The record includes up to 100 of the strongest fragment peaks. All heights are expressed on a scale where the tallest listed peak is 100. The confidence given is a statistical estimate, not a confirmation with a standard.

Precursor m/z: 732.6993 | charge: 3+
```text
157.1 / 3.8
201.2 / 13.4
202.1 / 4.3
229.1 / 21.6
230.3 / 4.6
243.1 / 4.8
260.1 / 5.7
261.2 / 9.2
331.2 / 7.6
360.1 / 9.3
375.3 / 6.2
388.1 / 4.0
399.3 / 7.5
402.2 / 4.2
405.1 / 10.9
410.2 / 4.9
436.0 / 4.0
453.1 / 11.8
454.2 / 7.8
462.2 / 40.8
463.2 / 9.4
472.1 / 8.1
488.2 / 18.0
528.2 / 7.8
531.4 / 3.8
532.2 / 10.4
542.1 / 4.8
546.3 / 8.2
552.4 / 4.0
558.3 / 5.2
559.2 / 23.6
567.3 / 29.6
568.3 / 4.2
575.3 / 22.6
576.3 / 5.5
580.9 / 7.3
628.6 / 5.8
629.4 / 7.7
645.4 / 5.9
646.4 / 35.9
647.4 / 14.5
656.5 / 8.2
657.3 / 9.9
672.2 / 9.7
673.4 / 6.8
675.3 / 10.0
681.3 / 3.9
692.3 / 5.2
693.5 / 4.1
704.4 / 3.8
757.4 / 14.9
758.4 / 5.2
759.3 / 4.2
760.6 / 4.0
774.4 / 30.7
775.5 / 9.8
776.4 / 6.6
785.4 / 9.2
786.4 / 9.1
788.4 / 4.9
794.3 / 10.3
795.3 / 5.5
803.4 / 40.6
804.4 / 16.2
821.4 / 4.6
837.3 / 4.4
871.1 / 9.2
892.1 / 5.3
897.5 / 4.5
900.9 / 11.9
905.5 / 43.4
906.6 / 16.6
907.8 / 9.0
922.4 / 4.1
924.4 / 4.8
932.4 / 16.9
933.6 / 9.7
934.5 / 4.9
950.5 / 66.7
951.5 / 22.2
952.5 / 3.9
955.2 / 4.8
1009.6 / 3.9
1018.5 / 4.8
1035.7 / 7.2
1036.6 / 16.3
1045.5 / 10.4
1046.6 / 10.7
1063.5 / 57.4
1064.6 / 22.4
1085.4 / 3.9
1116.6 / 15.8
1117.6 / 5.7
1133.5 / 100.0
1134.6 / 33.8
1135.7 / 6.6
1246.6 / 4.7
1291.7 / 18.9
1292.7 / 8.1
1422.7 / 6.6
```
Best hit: [+27.9949]-KIEFEQFLPMMQAISNNK
Confidence: 0.85
Other contenders: other [0.15]
Mods: formylation on the N-terminus | Monoisotopic mass: 2195.0755 Da | Bonds covered: 15 of 17 | Observed mass: 2195.076 Da | Residues whose order the peaks leave open: I2-E3, N17-K18
Assignments: b1+ 157.1, y2+ 261.2, y3+ 375.3, b3+ 399.3, b6++ 402.2, y4+ 462.2, y4+ isotope 463.2, b4-H2O+ 528.2, b8++ 532.2, b4+ 546.3, y10++ 567.3, y5+ 575.3, y5+ isotope 576.3, b9++ 580.9, y6-NH3+ 629.4, y6+ 646.4, b5-H2O+ 657.3, b5+ 675.3, y7-NH3+ 757.4, y7-NH3+ isotope 758.4, y7+ 774.4, y7+ isotope 775.5, b6-H2O+ 785.4, b6+ 803.4, b6+ isotope 804.4, y8+ 905.5, y8+ isotope 906.6, b7-H2O+ 932.4, b7-H2O+ isotope 933.6, b7+ 950.5, b7+ isotope 951.5, y9-H2O+ 1018.5, y9+ 1036.6, b8-H2O+ 1045.5, b8-NH3+ 1046.6, b8+ 1063.5, b8+ isotope 1064.6, y10+ 1133.5, y10+ isotope 1134.6, y11+ 1246.6, b10+ 1291.7, b10+ isotope 1292.7, b11+ 1422.7

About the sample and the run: The sample was prepared from Homo sapiens. Experimental condition: material: skeletal muscle biopsy; clinical group: healthy (no neuromuscular disorder); extract: whole tissue protein lysate, tryptic digest. Proteolysis: trypsin. Tandem mass spectra were obtained on Orbitrap Fusion Lumos by means of HCD fragmentation. MS2 resolution: low (0.5 m/z tolerance).